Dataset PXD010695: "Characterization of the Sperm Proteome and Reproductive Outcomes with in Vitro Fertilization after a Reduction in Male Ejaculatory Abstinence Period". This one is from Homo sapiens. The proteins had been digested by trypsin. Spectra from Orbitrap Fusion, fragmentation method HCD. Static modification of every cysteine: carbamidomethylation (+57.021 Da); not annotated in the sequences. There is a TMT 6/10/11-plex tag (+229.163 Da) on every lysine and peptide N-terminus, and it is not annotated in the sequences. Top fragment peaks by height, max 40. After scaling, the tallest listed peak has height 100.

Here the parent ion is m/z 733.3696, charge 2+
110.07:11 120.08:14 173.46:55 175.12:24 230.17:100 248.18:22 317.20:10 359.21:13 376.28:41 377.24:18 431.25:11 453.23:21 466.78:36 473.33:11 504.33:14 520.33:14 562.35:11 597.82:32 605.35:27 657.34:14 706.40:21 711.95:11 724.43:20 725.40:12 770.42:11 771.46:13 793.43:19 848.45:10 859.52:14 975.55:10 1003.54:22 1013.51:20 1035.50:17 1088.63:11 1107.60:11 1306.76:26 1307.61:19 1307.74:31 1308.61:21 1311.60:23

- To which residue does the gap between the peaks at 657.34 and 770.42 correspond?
  They sit 113.08 apart, and that matches leucine or isoleucine (L/I) (residue mass 113.08).

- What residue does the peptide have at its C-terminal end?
  Arginine (R)

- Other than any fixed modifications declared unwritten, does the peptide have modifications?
  No, there is none to report.

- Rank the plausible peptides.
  {"SNPEIQDFMR": "secure, 99%"}

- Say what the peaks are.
  120.08 -> immonium F; 175.12 -> y1; 230.17 -> tag ion; 317.20 -> b1; 431.25 -> b2; 453.23 -> y3; 657.34 -> b4; 770.42 -> b5; 1013.51 -> b7; 1035.50 -> y8

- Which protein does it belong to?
  Beta-hexosaminidase subunit alpha (HEXA, P06865), residues 331 to 340.

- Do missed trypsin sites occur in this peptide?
  No.

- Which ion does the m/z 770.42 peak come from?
  m/z 770.42 is assigned as b5, that is, the first 5 residues (SNPEI), charge 1+.